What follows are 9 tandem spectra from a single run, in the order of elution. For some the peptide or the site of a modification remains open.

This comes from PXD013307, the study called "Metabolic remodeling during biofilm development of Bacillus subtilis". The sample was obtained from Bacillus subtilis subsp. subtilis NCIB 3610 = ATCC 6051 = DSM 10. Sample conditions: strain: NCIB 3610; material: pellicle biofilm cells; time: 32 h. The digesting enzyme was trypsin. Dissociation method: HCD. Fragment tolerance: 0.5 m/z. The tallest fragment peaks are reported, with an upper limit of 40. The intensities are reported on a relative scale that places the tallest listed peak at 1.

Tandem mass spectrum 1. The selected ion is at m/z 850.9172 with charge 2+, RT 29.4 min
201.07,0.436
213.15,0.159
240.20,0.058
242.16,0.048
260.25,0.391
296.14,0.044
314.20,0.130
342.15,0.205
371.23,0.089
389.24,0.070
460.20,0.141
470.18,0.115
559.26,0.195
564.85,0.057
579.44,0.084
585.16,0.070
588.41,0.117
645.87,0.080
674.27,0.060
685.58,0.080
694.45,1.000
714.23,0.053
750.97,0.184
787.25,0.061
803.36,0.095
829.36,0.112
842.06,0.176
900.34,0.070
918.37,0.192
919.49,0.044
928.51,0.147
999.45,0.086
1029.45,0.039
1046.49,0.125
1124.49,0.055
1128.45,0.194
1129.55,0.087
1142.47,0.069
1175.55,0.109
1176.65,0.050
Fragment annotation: 260.25 y2, 389.24 y3, 460.20 y4, 559.26 y5, 674.27 y6, 803.36 y7, 918.37 y8, 1046.49 y9, 1175.55 y10, 588.41 y10^2, 645.87 y11^2, 694.45 y12^2, 750.97 y13^2, 201.07 b2, 314.20 b3, 1142.47 b10, 242.16 y2-H2O, 371.23 y3-H2O, 900.34 y8-H2O, 1029.45 y9-NH3, 579.44 y10-H2O^2, 296.14 b3-H2O, 1124.49 b10-H2O, 999.45 a9, 842.06 precursor-H2O^2, 919.49 y8 iso1, 1176.65 y10 iso1
Interpretation: EALPDEKDEDVAEIK
Posterior probability: 0.99
Calculated monoisotopic mass: 1699.8152 Da
From protein: Teichuronic acid biosynthesis protein TuaF (tuaF, O32269)
Species: Bacillus subtilis
Stretches of unproven order: E1-A2, I14-K15

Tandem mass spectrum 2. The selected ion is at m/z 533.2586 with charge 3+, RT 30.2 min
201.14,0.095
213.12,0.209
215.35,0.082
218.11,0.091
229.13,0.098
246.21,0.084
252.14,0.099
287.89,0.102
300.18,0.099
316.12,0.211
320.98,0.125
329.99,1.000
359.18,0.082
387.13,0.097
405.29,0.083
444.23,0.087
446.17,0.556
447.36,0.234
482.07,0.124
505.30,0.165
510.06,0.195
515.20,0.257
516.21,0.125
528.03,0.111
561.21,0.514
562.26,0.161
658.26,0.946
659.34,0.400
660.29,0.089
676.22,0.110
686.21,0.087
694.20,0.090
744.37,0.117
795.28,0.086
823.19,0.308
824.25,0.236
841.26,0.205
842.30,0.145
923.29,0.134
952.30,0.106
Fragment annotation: 246.21 y2, 359.18 y3, 446.17 y4, 561.21 y5, 658.26 y6, 329.99 y6^2, 444.23 y8^2, 528.03 b4, 841.26 b7, 694.20 b6-H2O, 510.06 b4-H2O or b9-H2O^2, 562.26 y5 iso1, 659.34 y6 iso1
Interpretation: EFNHPSEVPDSLAR
Posterior probability: 0.99
Calculated monoisotopic mass: 1596.7532 Da
From protein: o-succinylbenzoate synthase (menC, O34514)
Species: Bacillus subtilis
Stretches of unproven order: E1-H4, P5-S6, A13-R14

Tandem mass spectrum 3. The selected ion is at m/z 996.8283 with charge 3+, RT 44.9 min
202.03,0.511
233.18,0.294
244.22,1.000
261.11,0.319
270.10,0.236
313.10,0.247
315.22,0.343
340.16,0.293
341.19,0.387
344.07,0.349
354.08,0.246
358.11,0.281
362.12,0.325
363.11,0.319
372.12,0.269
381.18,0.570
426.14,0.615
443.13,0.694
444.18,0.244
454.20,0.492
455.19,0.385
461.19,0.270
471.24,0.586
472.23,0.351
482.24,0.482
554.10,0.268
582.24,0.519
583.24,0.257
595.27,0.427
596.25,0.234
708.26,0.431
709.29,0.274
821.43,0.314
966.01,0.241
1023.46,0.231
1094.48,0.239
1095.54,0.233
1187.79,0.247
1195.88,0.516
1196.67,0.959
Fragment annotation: 244.22 y2, 381.18 y3, 482.24 y4, 595.27 y5, 708.26 y6, 821.43 y7, 1023.46 y9, 1094.48 y10, 1195.88 y22^2, 358.11 b4, 471.24 b5, 340.16 b4-H2O, 454.20 b5-NH3, 582.24 y16^3 or b6-NH3
Interpretation: GVSNIQPYTVGEGDAQYDASDIILTHPK
Posterior probability: 0.90
Calculated monoisotopic mass: 2987.4512 Da
From protein: Putative prophage capsid protein XkdG (xkdG, P54327)
Species: Bacillus subtilis
Stretches of unproven order: G1-N4, P7-D18, S20-D21, P27-K28

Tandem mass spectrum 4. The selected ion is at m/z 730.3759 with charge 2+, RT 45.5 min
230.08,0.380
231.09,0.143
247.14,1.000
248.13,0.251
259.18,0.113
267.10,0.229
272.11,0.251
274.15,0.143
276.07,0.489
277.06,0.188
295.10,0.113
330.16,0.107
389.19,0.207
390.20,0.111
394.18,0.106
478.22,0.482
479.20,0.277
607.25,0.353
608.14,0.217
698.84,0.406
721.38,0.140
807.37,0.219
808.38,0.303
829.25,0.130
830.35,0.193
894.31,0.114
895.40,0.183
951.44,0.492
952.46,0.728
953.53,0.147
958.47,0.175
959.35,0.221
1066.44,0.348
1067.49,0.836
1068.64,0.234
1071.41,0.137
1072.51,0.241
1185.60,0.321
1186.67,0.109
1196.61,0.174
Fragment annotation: 272.11 y2, 829.25 y7, 958.47 y8, 1071.41 y9, 276.07 b2, 389.19 b3, 259.18 b2-NH3, 721.38 precursor-H2O^2
Interpretation: FQLLEGEELEPR
Posterior probability: 0.90
Calculated monoisotopic mass: 1458.7355 Da
From protein: Plipastatin synthase subunit A (ppsA, P39845)
Species: Bacillus subtilis
Stretches of unproven order: F1-Q2, G6-E10, P11-R12

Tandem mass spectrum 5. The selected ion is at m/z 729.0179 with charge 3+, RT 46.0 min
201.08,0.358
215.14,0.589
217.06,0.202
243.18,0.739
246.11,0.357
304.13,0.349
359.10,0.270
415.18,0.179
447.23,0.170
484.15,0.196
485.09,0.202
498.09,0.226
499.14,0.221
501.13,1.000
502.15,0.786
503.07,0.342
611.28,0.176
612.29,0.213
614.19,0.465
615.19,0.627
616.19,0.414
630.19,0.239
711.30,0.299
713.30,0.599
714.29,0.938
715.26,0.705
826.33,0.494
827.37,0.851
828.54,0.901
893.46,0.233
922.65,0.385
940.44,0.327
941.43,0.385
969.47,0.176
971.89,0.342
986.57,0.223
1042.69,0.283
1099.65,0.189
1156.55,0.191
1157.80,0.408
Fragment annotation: 304.13 y2, 893.46 y7, 447.23 y7^2, 922.65 y15^2, 971.89 y16^2, 243.18 b2, 941.43 b16^2, 711.30 b12-H2O^2, 215.14 a2
Interpretation: IEVSYEEAEELFAQKDER
Posterior probability: 0.60
Other contenders: other (0.40)

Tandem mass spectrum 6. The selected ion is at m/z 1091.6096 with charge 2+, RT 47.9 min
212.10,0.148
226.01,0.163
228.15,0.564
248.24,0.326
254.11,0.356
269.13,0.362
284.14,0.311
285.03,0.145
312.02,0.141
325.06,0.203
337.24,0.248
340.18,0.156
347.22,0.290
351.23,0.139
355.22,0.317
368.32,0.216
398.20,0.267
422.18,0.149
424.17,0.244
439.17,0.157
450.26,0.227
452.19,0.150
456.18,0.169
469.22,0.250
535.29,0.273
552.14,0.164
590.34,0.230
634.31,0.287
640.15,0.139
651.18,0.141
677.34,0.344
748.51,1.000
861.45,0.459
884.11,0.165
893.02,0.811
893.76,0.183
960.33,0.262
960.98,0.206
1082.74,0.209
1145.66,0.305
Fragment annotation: 248.24 y2, 347.22 y3, 590.34 y6, 677.34 y7, 748.51 y8, 861.45 y9, 1145.66 y12, 893.02 y19^2, 284.14 b3, 398.20 b4, 884.11 y19-H2O^2, 535.29 b6-NH3, 634.31 b7-NH3, 1082.74 precursor-H2O^2
Interpretation: AVINPGVTIGDNAVIASGSVVTK
Posterior probability: 0.99
Calculated monoisotopic mass: 2181.2005 Da
From protein: Probable maltose O-acetyltransferase (maa, P37515)
Species: Bacillus subtilis
Stretches of unproven order: A1-I3, P5-D11, N12-V14, G18-V20, T22-K23

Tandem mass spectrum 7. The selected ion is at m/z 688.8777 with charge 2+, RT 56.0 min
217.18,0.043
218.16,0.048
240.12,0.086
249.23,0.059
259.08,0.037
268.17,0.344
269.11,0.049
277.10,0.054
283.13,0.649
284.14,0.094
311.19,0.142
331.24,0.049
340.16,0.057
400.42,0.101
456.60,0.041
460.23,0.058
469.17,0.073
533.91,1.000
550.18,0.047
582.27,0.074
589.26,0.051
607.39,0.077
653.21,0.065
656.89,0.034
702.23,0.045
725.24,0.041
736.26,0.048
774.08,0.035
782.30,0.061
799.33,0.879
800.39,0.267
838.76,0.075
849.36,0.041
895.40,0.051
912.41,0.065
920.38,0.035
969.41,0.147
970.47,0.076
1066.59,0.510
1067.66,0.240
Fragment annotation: 218.16 y2, 331.24 y3, 460.23 y4, 589.26 y5, 702.23 y6, 799.33 y7, 400.42 y7^2, 912.41 y8, 969.41 y9, 1066.59 y10, 533.91 y10^2, 607.39 y11^2, 311.19 b2, 782.30 y7-NH3, 895.40 y8-NH3, 283.13 a2, 550.18 a5, 800.39 y7 iso1, 970.47 y9 iso1, 1067.66 y10 iso1
Interpretation: YFPGLPLEELAK
Posterior probability: 0.99
Calculated monoisotopic mass: 1375.7388 Da
From protein: UDP-glucose 6-dehydrogenase TuaD (tuaD, O32271)
Species: Bacillus subtilis
Stretches of unproven order: A11-K12

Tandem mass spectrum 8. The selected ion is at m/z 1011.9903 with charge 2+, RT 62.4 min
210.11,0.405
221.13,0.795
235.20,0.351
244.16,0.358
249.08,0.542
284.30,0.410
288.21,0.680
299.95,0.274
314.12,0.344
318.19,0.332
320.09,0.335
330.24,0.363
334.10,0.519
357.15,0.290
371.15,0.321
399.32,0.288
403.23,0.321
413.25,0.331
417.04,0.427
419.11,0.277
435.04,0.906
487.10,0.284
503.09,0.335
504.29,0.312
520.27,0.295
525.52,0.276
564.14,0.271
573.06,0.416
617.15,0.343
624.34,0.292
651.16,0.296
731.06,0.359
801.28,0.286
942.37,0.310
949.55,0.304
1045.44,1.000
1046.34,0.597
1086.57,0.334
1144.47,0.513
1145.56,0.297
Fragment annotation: 1144.47 y10, 573.06 y10^2, 249.08 b2, 320.09 b3, 435.04 b4, 417.04 b4-H2O, 617.15 b6-H2O, 221.13 a2, 520.27 a5 or y9-H2O^2, 1145.56 y10 iso1
Interpretation: TFADLSFPSSLSFEAFEK
Posterior probability: 0.60
Other contenders: other (0.40)

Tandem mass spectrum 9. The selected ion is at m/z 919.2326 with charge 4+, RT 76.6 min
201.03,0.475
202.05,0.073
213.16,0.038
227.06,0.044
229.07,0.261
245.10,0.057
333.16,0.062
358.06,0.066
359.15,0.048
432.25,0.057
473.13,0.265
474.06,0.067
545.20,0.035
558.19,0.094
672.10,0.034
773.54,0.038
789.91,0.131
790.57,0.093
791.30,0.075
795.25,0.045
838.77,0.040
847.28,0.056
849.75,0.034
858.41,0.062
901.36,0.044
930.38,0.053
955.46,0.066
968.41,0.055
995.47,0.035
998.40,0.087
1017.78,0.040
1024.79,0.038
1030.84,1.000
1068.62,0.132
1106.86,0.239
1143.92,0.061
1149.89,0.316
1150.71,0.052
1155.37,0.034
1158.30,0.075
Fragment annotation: 333.16 y3, 432.25 y4, 545.20 y5, 995.47 y9, 930.38 y17^2, 229.07 b2, 358.06 b3, 473.13 b4, 998.40 b9, 201.03 a2, 558.19 a5, 474.06 b4 iso1
Interpretation: DIEDIPESVREGLTFILASHLDEVLEHALVGEK
Posterior probability: 0.90
Calculated monoisotopic mass: 3672.8887 Da
From protein: Lon protease 1 (lon1, P37945)
Species: Bacillus subtilis
Stretches of unproven order: D1-I2, I5-V9, R10-I16, L17-V24, L25-A28, G31-K33